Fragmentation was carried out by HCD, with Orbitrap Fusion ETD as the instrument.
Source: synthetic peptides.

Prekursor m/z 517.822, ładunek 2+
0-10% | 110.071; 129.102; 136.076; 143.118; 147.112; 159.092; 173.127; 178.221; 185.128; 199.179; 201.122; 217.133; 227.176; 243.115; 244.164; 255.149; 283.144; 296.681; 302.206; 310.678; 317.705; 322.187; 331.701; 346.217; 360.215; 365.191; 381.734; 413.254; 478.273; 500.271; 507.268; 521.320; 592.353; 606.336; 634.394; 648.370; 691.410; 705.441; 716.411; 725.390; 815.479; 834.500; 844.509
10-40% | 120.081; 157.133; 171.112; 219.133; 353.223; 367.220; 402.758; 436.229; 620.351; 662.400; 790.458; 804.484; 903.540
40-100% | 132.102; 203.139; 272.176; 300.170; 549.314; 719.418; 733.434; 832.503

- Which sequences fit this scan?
  IAHNIIAVAL
Reliability: firm, 99%

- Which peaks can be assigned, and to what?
  y1 (132.102); y2 (203.139); y3 (302.206); b2 (185.128); b3 (322.187); b4 (436.229); b5 (549.314); b6 (662.400); b6++ (331.701); b7 (733.434); b7++ (367.220); b8 (832.503); b9 (903.540); b7-NH3 (716.411); b8-NH3 (815.479); a2 (157.133); a5 (521.320); a6 (634.394); a7 (705.441); int AV-CO (143.118); int AV (171.112); int II-CO (199.179); int II (227.176); int HNI (365.191); int HNII (478.273); imm H (110.071)

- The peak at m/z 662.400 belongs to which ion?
  m/z 662.400 represents b6, namely the first 6 residues (IAHNII), charge 1+.

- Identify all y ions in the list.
  y1, y2 and y3.

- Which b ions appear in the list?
  b2, b3, b4, b5, b6, b7, b8 and b9.